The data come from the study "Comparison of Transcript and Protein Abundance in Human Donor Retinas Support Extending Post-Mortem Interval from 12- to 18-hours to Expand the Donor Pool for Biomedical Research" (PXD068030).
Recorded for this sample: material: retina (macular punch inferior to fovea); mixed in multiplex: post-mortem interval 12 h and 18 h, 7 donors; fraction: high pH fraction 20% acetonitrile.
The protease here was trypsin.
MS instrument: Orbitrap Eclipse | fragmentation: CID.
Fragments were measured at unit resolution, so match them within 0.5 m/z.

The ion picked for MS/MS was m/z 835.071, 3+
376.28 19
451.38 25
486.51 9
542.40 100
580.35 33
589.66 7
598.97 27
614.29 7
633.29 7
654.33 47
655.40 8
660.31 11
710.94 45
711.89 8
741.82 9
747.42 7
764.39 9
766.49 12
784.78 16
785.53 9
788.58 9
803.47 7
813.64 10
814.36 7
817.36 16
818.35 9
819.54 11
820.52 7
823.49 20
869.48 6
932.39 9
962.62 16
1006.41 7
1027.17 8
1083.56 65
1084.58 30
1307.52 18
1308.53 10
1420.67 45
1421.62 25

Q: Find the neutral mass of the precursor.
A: The neutral mass is 2502.191 Da, from (m/z − 1.00728) × 3.

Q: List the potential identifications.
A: {"(tmtpro)-APEDC(cam)EDGELPYGWEK(tmtpro)": "99%"}

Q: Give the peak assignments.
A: 451.38 = y1, 580.35 = y2, 766.49 = y3, 823.49 = y4, 1083.56 = y6, 542.40 = y6^2, 598.97 = y7^2, 814.36 = y11^2, 376.28 = b1, 1006.41 = b6, 589.66 = b8^2, 1307.52 = b9, 654.33 = b9^2, 1420.67 = b10, 710.94 = b10^2, 869.48 = b13^2, 962.62 = b14^2, 1027.17 = b15^2, 1084.58 = y6+i, 1308.53 = b9+i, 1421.62 = b10+i

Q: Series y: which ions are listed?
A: y1, y2, y3, y4, y6, y7 and y11.